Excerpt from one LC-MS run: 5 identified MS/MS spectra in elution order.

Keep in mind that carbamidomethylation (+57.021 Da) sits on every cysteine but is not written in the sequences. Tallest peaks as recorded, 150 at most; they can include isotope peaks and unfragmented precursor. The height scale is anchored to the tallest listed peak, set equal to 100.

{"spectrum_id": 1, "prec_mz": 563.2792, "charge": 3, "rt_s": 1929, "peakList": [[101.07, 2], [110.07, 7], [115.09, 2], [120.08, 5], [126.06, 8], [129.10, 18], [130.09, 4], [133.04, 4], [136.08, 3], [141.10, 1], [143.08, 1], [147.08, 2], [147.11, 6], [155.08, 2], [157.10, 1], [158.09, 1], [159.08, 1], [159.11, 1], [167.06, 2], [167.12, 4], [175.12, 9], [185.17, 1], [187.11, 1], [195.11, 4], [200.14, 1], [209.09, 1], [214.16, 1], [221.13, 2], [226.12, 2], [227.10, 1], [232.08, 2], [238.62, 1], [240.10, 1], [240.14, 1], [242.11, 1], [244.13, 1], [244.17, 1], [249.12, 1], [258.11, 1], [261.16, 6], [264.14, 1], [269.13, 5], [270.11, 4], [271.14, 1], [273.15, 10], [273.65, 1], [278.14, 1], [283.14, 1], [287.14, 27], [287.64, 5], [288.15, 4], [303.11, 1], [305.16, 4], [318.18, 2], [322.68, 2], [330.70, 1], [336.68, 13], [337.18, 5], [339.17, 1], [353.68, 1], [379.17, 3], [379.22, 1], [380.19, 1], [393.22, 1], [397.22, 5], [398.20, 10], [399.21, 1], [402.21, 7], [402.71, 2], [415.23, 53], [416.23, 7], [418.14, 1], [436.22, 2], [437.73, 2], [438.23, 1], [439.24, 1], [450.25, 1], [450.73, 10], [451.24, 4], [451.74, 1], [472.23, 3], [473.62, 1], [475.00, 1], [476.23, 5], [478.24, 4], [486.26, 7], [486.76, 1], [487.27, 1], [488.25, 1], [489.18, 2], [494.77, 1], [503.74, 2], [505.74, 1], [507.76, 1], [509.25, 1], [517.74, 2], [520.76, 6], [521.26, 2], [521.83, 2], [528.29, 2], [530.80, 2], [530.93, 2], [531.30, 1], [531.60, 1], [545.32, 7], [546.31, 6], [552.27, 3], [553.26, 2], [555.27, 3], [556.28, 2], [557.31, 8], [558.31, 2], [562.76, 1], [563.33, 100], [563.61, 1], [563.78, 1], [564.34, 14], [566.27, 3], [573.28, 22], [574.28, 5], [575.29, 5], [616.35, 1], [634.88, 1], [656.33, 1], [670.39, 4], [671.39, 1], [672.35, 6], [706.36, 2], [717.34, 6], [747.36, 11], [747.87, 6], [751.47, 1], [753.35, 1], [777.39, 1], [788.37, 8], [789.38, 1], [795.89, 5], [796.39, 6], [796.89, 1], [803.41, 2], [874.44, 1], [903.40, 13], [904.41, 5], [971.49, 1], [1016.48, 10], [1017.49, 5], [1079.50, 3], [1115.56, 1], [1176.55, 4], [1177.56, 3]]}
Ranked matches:
* PPPGSHVIDACAAPGNK (99%)
Marked peaks: 110.07 = imm(H), 115.09 = internal-AA-CO, 129.10 = y1-H2O, 130.09 = y1-NH3, 133.04 = imm(C(cam)), 143.08 = internal-AA, 147.11 = y1, 155.08 = internal-PG, 167.12 = a2, 195.11 = b2, 226.12 = internal-APG, 232.08 = internal-AC, 240.14 = internal-AAP, 242.11 = internal-PGS, 244.13 = y2-NH3, 261.16 = y2, 269.13 = internal-PGN, 278.14 = b6-H2O 2+, 287.14 = b6 2+, 287.64 = b6 2+ iso1, 303.11 = internal-ACA, 318.18 = y3, 336.68 = b7 2+, 337.18 = b7 2+ iso1, 339.17 = internal-PPGS, 379.17 = internal-PGSH, 393.22 = b8 2+, 397.22 = y4-H2O, 398.20 = y4-NH3, 399.21 = y4-NH3 iso1, 415.23 = y4, 416.23 = y4 iso1, 418.14 = internal-DACA, 436.22 = b5, 450.73 = b9 2+, 451.24 = b9 2+ iso1, 451.74 = b9 2+ iso2, 476.23 = internal-PPGSH, 478.24 = internal-PGSHV, 486.26 = y5, 530.93 = y16 3+, 555.27 = b6-H2O, 556.28 = b6-H2O iso1, 557.31 = y6, 558.31 = y6 iso1, 566.27 = b11 2+, 573.28 = b6, 574.28 = b6 iso1, 575.29 = internal-PPGSHV, 672.35 = b7, 717.34 = y7, 747.36 = y15 2+, 747.87 = y15 2+ iso1, 788.37 = y8, 789.38 = y8 iso1, 795.89 = y16 2+, 796.39 = y16 2+ iso1, 796.89 = y16 2+ iso2, 903.40 = y9, 904.41 = y9 iso1, 971.49 = b10, 1016.48 = y10, 1017.49 = y10 iso1, 1115.56 = y11

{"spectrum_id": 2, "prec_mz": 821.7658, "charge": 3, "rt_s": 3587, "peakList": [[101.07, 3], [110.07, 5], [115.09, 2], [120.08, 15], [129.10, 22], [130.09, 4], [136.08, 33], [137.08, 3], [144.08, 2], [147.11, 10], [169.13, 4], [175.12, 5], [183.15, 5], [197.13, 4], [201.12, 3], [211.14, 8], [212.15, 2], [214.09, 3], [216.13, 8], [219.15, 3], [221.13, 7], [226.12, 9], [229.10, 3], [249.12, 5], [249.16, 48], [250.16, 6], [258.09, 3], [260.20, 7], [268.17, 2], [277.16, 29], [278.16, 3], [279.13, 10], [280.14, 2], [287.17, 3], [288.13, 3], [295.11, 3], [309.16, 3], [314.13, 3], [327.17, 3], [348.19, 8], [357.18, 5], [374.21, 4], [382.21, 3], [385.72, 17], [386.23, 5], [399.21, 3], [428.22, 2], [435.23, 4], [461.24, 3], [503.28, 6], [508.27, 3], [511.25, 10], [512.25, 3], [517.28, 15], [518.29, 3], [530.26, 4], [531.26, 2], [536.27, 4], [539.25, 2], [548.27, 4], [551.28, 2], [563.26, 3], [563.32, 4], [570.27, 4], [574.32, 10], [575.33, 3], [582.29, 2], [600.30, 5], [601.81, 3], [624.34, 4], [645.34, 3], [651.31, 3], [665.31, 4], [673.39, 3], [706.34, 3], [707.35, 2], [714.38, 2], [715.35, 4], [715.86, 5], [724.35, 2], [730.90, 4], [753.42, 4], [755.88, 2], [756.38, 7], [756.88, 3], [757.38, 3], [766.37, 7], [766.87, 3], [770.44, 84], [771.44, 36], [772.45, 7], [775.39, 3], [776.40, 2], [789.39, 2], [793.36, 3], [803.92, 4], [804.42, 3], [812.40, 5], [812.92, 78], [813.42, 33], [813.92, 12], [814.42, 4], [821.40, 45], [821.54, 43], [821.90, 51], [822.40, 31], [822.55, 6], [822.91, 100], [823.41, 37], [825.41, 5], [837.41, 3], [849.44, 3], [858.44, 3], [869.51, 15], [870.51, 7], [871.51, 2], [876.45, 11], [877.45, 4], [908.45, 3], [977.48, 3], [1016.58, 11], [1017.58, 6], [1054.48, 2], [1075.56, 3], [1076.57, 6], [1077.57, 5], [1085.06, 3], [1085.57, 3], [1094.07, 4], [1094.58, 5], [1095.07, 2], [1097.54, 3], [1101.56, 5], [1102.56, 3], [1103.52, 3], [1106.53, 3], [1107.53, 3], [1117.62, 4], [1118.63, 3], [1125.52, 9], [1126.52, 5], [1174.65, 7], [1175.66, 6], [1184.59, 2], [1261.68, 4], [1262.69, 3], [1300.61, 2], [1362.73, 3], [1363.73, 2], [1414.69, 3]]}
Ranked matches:
* YLASKPDTPQTSGTFVPVANELK (99%)
Marked peaks: 101.07 = imm(Q), 120.08 = imm(F), 129.10 = y1-H2O, 130.09 = y1-NH3, 136.08 = imm(Y), 137.08 = imm(Y) iso1, 147.11 = y1, 169.13 = internal-VP-CO, 197.13 = internal-VP, 216.13 = internal-SK, 221.13 = internal-TF-CO, 226.12 = internal-PQ, 249.12 = internal-TF, 249.16 = a2, 250.16 = a2 iso1, 260.20 = y2, 268.17 = internal-PVA, 277.16 = b2, 278.16 = b2 iso1, 287.17 = internal-ASK, 309.16 = internal-TPQ-H2O, 314.13 = internal-PDT, 327.17 = internal-TPQ, 348.19 = b3, 357.18 = internal-NEL, 382.21 = internal-PVAN, 385.72 = y7 2+, 386.23 = y7 2+ iso1, 428.22 = internal-SKPD, 435.23 = b4, 503.28 = y4, 511.25 = internal-PVANE, 512.25 = internal-PVANE iso1, 539.25 = internal-PDTPQ, 551.28 = b10 2+, 563.32 = b5, 574.32 = y5, 575.33 = y5 iso1, 601.81 = b11 2+, 624.34 = internal-PVANEL, 673.39 = y6, 715.35 = b14-H2O 2+, 715.86 = b14-H2O 2+ iso1, 753.42 = y7-NH3, 770.44 = y7, 771.44 = y7 iso1, 772.45 = y7 iso2, 775.39 = b7, 776.40 = b7 iso1, 789.39 = b15-NH3 2+, 858.44 = b8-H2O, 869.51 = y8, 870.51 = y8 iso1, 871.51 = y8 iso2, 876.45 = b8, 877.45 = b8 iso1, 1016.58 = y9, 1017.58 = y9 iso1, 1085.06 = y21-H2O 2+, 1085.57 = y21-H2O 2+ iso1, 1094.07 = y21 2+, 1094.58 = y21 2+ iso1, 1101.56 = b10, 1102.56 = b10 iso1, 1117.62 = y10, 1118.63 = y10 iso1, 1174.65 = y11, 1175.66 = y11 iso1, 1184.59 = b11-H2O, 1261.68 = y12, 1262.69 = y12 iso1, 1362.73 = y13, 1363.73 = y13 iso1

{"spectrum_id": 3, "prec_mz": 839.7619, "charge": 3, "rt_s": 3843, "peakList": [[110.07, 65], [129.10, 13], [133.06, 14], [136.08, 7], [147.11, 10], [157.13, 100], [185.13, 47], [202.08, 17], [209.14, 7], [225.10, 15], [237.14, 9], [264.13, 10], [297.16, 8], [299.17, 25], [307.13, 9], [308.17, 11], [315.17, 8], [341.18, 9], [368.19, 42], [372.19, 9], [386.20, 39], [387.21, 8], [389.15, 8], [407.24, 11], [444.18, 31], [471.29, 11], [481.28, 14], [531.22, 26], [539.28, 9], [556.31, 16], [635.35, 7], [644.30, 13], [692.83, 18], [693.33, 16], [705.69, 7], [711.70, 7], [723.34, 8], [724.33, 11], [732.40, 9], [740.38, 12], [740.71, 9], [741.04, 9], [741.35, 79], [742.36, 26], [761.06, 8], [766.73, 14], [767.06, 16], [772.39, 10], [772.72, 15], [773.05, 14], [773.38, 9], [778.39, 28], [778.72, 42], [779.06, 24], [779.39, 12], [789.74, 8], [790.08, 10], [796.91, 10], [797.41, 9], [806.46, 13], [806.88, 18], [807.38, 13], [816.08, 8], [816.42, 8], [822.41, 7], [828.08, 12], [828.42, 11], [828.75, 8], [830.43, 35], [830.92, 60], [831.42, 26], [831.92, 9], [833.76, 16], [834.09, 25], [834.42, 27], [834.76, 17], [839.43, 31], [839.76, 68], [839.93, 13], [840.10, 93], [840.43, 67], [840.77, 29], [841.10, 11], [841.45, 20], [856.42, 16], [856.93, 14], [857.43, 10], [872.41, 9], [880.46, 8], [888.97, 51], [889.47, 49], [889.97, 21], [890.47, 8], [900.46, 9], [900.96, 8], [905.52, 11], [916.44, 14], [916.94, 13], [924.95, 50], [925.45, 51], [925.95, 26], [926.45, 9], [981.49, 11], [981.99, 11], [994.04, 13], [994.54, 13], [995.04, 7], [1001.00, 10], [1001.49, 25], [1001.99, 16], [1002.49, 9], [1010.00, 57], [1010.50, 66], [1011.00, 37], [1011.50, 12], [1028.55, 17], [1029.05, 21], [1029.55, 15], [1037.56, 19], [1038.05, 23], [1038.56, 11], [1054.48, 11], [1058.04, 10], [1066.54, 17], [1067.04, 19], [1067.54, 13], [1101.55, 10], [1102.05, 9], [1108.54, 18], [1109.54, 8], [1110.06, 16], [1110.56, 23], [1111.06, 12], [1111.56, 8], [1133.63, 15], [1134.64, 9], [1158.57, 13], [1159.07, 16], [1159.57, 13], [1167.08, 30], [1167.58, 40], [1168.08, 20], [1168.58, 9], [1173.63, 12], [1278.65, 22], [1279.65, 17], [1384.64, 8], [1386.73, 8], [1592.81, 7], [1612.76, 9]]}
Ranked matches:
* AINSLGIHVLDSSRPTDPLSHSSN (99%)
Marked peaks: 110.07 = imm(H), 133.06 = y1, 157.13 = a2, 185.13 = b2, 202.08 = y2-H2O, 209.14 = internal-HV-CO, 225.10 = internal-SH, 237.14 = internal-HV, 297.16 = internal-INS-H2O, 299.17 = b3, 307.13 = y3, 308.17 = internal-GIH, 315.17 = internal-INS, 368.19 = b4-H2O, 372.19 = internal-NSLG, 386.20 = b4, 387.21 = b4 iso1, 407.24 = internal-GIHV, 444.18 = y4, 481.28 = b5-H2O, 531.22 = y5, 539.28 = b6-NH3, 556.31 = b6, 644.30 = y6, 692.83 = y13 2+, 693.33 = y13 2+ iso1, 723.34 = y7-H2O, 724.33 = y7-NH3, 732.40 = b14 2+, 740.38 = y21 3+, 740.71 = y21 3+ iso1, 741.04 = y21 3+ iso2, 741.35 = y7, 742.36 = y7 iso1, 778.39 = y22 3+, 778.72 = y22 3+ iso1, 779.06 = y22 3+ iso2, 779.39 = y22 3+ iso3, 806.46 = b8, 806.88 = y15 2+, 807.38 = y15 2+ iso1, 816.08 = y23 3+, 816.42 = y23 3+ iso1, 833.76 = prec-H2O 3+, 834.09 = prec-H2O 3+ iso1, 834.42 = prec-H2O 3+ iso2, 834.76 = prec-H2O 3+ iso3, 839.76 = prec 3+, 840.10 = prec 3+ iso1, 840.43 = prec 3+ iso2, 840.77 = prec 3+ iso3, 856.42 = y16 2+, 856.93 = y16 2+ iso1, 857.43 = y16 2+ iso2, 880.46 = b17-NH3 2+, 888.97 = b17 2+, 889.47 = b17 2+ iso1, 889.97 = b17 2+ iso2, 890.47 = b17 2+ iso3, 905.52 = b9, 916.44 = y17-NH3 2+, 916.94 = y17-NH3 2+ iso1, 924.95 = y17 2+, 925.45 = y17 2+ iso1, 925.95 = y17 2+ iso2, 926.45 = y17 2+ iso3, 981.49 = y18 2+, 981.99 = y18 2+ iso1, 994.04 = b19 2+, 994.54 = b19 2+ iso1, 995.04 = b19 2+ iso2, 1001.00 = y19-H2O 2+, 1001.49 = y19-NH3 2+, 1001.99 = y19-NH3 2+ iso1, 1002.49 = y19-NH3 2+ iso2, 1010.00 = y19 2+, 1010.50 = y19 2+ iso1, 1011.00 = y19 2+ iso2, 1011.50 = y19 2+ iso3, 1028.55 = b20-H2O 2+, 1029.05 = b20-H2O 2+ iso1, 1029.55 = b20-H2O 2+ iso2, 1037.56 = b20 2+, 1038.05 = b20 2+ iso1, 1038.56 = b20 2+ iso2, 1054.48 = y10, 1058.04 = y20-NH3 2+, 1066.54 = y20 2+, 1067.04 = y20 2+ iso1, 1067.54 = y20 2+ iso2, 1101.55 = y21-NH3 2+, 1102.05 = y21-NH3 2+ iso1, 1110.06 = y21 2+, 1110.56 = y21 2+ iso1, 1111.06 = y21 2+ iso2, 1111.56 = y21 2+ iso3, 1133.63 = b11, 1134.64 = b11 iso1, 1158.57 = y22-NH3 2+, 1159.07 = y22-NH3 2+ iso1, 1159.57 = y22-NH3 2+ iso2, 1167.08 = y22 2+, 1167.58 = y22 2+ iso1, 1168.08 = y22 2+ iso2, 1168.58 = y22 2+ iso3, 1384.64 = y13, 1612.76 = y15

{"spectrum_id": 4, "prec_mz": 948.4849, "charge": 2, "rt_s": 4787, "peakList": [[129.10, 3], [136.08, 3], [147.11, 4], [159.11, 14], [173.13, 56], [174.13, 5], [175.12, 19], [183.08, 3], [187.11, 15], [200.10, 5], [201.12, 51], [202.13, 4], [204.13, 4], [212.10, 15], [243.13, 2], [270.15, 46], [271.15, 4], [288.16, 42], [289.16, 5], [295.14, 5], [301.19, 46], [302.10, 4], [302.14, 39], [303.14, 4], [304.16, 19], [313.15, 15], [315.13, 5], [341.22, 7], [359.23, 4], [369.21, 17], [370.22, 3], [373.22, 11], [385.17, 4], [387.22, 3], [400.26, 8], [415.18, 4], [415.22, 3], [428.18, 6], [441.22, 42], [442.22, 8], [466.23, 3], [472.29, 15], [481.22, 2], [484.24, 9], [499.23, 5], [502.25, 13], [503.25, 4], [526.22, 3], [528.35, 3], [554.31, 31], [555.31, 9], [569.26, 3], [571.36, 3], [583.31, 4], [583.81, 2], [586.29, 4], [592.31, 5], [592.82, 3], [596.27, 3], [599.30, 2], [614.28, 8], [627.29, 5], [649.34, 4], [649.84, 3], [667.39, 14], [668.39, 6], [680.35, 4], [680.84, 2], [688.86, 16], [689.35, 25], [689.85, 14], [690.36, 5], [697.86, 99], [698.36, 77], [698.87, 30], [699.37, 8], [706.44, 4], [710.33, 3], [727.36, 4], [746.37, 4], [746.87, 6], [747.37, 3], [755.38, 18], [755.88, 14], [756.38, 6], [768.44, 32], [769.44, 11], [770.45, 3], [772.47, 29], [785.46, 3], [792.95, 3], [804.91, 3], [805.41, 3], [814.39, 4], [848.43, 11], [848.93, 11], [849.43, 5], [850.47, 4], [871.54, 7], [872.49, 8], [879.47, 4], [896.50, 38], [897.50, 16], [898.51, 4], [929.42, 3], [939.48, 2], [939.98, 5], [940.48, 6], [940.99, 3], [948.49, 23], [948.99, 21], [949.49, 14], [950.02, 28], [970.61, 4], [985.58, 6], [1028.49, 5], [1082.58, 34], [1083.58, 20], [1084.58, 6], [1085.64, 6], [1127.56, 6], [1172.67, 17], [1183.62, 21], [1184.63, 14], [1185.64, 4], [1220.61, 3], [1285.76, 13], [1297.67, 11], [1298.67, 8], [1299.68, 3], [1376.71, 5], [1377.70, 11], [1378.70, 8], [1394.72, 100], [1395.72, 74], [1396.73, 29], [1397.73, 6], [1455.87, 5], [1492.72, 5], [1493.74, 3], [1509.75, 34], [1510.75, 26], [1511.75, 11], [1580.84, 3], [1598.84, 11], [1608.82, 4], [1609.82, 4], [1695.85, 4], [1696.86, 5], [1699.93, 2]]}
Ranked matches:
* SLSVDPNTWQTLLHER (99%)
Marked peaks: 159.11 = internal-SV-CO, 173.13 = a2, 174.13 = a2 iso1, 175.12 = y1, 187.11 = internal-SV, 201.12 = b2, 202.13 = b2 iso1, 212.10 = internal-PN, 270.15 = b3-H2O, 271.15 = b3-H2O iso1, 288.16 = b3, 289.16 = b3 iso1, 295.14 = internal-PNT-H2O, 302.14 = internal-SVD, 303.14 = internal-SVD iso1, 304.16 = y2, 313.15 = internal-PNT, 359.23 = a4, 369.21 = b4-H2O, 370.22 = b4-H2O iso1, 387.22 = b4, 415.22 = internal-LSVD, 428.18 = internal-DPNT, 441.22 = y3, 442.22 = y3 iso1, 484.24 = b5-H2O, 499.23 = internal-PNTW, 502.25 = b5, 503.25 = b5 iso1, 554.31 = y4, 555.31 = y4 iso1, 583.31 = y9-H2O 2+, 583.81 = y9-H2O 2+ iso1, 592.31 = y9 2+, 592.82 = y9 2+ iso1, 599.30 = b6, 627.29 = internal-PNTWQ, 649.34 = y10 2+, 649.84 = y10 2+ iso1, 667.39 = y5, 668.39 = y5 iso1, 688.86 = y11-H2O 2+, 689.35 = y11-NH3 2+, 689.85 = y11-NH3 2+ iso1, 690.36 = y11-NH3 2+ iso2, 697.86 = y11 2+, 698.36 = y11 2+ iso1, 698.87 = y11 2+ iso2, 699.37 = y11 2+ iso3, 746.37 = y12-H2O 2+, 746.87 = y12-NH3 2+, 747.37 = y12-NH3 2+ iso1, 755.38 = y12 2+, 755.88 = y12 2+ iso1, 756.38 = y12 2+ iso2, 768.44 = y6, 769.44 = y6 iso1, 770.45 = y6 iso2, 804.91 = y13 2+, 805.41 = y13 2+ iso1, 814.39 = b8, 848.43 = y14 2+, 848.93 = y14 2+ iso1, 849.43 = y14 2+ iso2, 879.47 = y7-NH3, 896.50 = y7, 897.50 = y7 iso1, 898.51 = y7 iso2, 939.48 = prec-H2O 2+, 939.98 = prec-NH3 2+, 940.48 = prec-NH3 2+ iso1, 940.99 = prec-NH3 2+ iso2, 948.49 = prec 2+, 948.99 = prec 2+ iso1, 949.49 = prec 2+ iso2, 1082.58 = y8, 1083.58 = y8 iso1, 1084.58 = y8 iso2, 1183.62 = y9, 1184.63 = y9 iso1, 1185.64 = y9 iso2, 1297.67 = y10, 1298.67 = y10 iso1, 1299.68 = y10 iso2, 1376.71 = y11-H2O, 1377.70 = y11-NH3, 1378.70 = y11-NH3 iso1, 1394.72 = y11, 1395.72 = y11 iso1, 1396.73 = y11 iso2, 1397.73 = y11 iso3, 1492.72 = y12-NH3, 1509.75 = y12, 1510.75 = y12 iso1, 1511.75 = y12 iso2, 1608.82 = y13, 1609.82 = y13 iso1, 1695.85 = y14, 1696.86 = y14 iso1

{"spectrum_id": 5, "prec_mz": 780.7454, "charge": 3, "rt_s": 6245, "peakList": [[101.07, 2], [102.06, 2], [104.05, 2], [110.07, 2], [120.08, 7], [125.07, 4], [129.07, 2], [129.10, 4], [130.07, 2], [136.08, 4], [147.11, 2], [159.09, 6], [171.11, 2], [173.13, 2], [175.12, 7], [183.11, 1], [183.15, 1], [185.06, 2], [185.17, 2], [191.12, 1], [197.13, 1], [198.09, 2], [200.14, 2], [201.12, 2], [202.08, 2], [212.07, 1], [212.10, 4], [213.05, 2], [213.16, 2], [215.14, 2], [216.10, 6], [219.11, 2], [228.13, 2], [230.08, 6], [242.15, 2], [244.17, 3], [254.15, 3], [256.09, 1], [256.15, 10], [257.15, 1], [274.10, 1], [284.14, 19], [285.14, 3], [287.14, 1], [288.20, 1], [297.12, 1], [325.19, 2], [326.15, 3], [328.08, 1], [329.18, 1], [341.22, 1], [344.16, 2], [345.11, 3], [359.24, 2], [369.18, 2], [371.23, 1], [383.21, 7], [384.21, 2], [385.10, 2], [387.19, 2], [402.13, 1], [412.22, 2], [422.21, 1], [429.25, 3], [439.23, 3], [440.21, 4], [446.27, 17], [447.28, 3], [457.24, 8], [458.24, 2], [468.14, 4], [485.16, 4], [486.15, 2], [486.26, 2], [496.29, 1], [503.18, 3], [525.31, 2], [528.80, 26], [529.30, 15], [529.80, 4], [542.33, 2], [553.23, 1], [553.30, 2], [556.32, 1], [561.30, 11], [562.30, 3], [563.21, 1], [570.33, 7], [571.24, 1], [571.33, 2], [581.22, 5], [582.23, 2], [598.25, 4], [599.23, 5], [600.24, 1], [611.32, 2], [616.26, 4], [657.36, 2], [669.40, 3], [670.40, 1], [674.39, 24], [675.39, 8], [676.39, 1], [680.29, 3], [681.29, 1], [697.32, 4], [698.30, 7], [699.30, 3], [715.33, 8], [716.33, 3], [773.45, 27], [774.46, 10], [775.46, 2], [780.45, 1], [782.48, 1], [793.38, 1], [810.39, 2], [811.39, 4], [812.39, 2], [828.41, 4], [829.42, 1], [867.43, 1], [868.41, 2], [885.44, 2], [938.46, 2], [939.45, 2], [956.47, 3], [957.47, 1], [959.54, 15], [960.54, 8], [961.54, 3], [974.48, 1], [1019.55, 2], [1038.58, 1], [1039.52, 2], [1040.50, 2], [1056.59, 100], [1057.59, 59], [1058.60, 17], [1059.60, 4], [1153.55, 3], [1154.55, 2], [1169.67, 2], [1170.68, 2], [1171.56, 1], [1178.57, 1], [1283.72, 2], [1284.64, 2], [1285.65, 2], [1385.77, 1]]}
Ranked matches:
* NN[Deamidated]DGTLVLGATNIPWVLDSAIR (95%)
* N[Deamidated]NDGTLVLGATNIPWVLDSAIR (5%)
Marked peaks for the first candidate: 101.07 = internal-GA-CO, 129.07 = internal-GA, 159.09 = imm(W), 171.11 = internal-LG, 175.12 = y1, 185.17 = internal-LV-CO, 197.13 = internal-TL-H2O, 198.09 = internal-TN-H2O, 200.14 = internal-NI-CO, 202.08 = a2, 212.07 = b2-H2O, 213.05 = b2-NH3, 213.16 = internal-LV, 215.14 = internal-TL, 216.10 = internal-TN, 228.13 = internal-NI, 230.08 = b2, 242.15 = internal-LGA, 256.09 = internal-DGT-H2O, 256.15 = internal-PW-CO, 257.15 = internal-PW-CO iso1, 274.10 = internal-DGT, 284.14 = internal-PW, 285.14 = internal-PW iso1, 287.14 = internal-ATN, 288.20 = y2, 325.19 = internal-NIP, 328.08 = b3-NH3, 329.18 = y6-NH3 2+, 341.22 = internal-VLGA, 344.16 = internal-GATN, 345.11 = b3, 359.24 = y3, 371.23 = internal-GTLV, 383.21 = internal-PWV, 384.21 = internal-PWV iso1, 385.10 = b4-NH3, 387.19 = internal-DGTL, 402.13 = b4, 429.25 = y4-NH3, 446.27 = y4, 447.28 = y4 iso1, 485.16 = b5-H2O, 486.15 = b5-NH3, 496.29 = internal-IPWV, 503.18 = b5, 528.80 = y9 2+, 529.30 = y9 2+ iso1, 529.80 = y9 2+ iso2, 561.30 = y5, 562.30 = y5 iso1, 598.25 = b6-H2O, 599.23 = b6-NH3, 600.24 = b6-NH3 iso1, 611.32 = internal-PWVLD, 616.26 = b6, 657.36 = y6-NH3, 674.39 = y6, 675.39 = y6 iso1, 676.39 = y6 iso2, 697.32 = b7-H2O, 698.30 = b7-NH3, 699.30 = b7-NH3 iso1, 715.33 = b7, 716.33 = b7 iso1, 773.45 = y7, 774.46 = y7 iso1, 775.46 = y7 iso2, 810.39 = b8-H2O, 811.39 = b8-NH3, 812.39 = b8-NH3 iso1, 828.41 = b8, 829.42 = b8 iso1, 867.43 = b9-H2O, 868.41 = b9-NH3, 885.44 = b9, 938.46 = b10-H2O, 939.45 = b10-NH3, 956.47 = b10, 957.47 = b10 iso1, 959.54 = y8, 960.54 = y8 iso1, 961.54 = y8 iso2, 1038.58 = y9-H2O, 1039.52 = b11-H2O, 1040.50 = b11-NH3, 1056.59 = y9, 1057.59 = y9 iso1, 1058.60 = y9 iso2, 1059.60 = y9 iso3, 1153.55 = b12-H2O, 1154.55 = b12-H2O iso1, 1169.67 = y10, 1170.68 = y10 iso1, 1171.56 = b12, 1283.72 = y11

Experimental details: Biological source: Homo sapiens. Sample conditions: material: bladder tissue; method: LC-MS/MS, Q Exactive HF. These are HCD spectra.